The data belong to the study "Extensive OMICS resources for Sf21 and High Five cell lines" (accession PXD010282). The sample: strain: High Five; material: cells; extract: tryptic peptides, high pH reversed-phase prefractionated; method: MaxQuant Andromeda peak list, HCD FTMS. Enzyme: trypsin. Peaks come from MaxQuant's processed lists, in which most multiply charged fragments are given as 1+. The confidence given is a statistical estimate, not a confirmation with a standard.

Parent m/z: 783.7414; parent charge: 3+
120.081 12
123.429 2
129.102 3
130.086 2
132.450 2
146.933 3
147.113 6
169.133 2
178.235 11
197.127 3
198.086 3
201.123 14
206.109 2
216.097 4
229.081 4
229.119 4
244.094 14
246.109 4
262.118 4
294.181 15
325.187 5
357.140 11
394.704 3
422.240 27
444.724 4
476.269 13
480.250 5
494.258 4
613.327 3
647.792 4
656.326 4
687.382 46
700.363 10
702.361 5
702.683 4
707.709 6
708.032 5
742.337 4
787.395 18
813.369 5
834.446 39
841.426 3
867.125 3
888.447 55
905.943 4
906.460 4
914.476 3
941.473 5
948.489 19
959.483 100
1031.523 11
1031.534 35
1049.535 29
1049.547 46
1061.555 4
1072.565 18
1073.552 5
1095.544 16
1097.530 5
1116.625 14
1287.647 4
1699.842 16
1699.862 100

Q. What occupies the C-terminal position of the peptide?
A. Lysine [K].

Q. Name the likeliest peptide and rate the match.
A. DLPPVQPPAFNTLATSSHSLEK, probability 0.99

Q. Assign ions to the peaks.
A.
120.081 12 imm(F)
123.429 2 ?
129.102 3 y1-H2O
130.086 2 y1-NH3
132.450 2 ?
146.933 3 ?
147.113 6 y1
169.133 2 int. PV-CO
178.235 11 ?
197.127 3 int. PV
198.086 3 int. NT-H2O
201.123 14 a2
206.109 2 ?
216.097 4 int. NT
229.081 4 ?
229.119 4 b2
244.094 14 ?
246.109 4 ?
262.118 4 int. FN
294.181 15 int. PPV
325.187 5 int. PVQ
357.140 11 ?
394.704 3 ?
422.240 27 int. PPVQ
444.724 4 y8²⁺
476.269 13 y4
480.250 5 y9²⁺
494.258 4 ?
613.327 3 y5
647.792 4 ?
656.326 4 ?
687.382 46 ?
700.363 10 y6
702.361 5 ?
702.683 4 ?
707.709 6 y20³⁺
708.032 5 ?
742.337 4 ?
787.395 18 y7
813.369 5 ?
834.446 39 ?
841.426 3 y16-H2O²⁺
867.125 3 ?
888.447 55 y8
905.943 4 y17-NH3²⁺
906.460 4 ?
914.476 3 y17²⁺
941.473 5 y9-H2O
948.489 19 ?
959.483 100 y9
1031.523 11 ?
1031.534 35 ?
1049.535 29 ?
1049.547 46 ?
1061.555 4 ?
1072.565 18 y10
1073.552 5 ?
1095.544 16 ?
1097.530 5 ?
1116.625 14 ?
1287.647 4 y12
1699.842 16 ?
1699.862 100 y16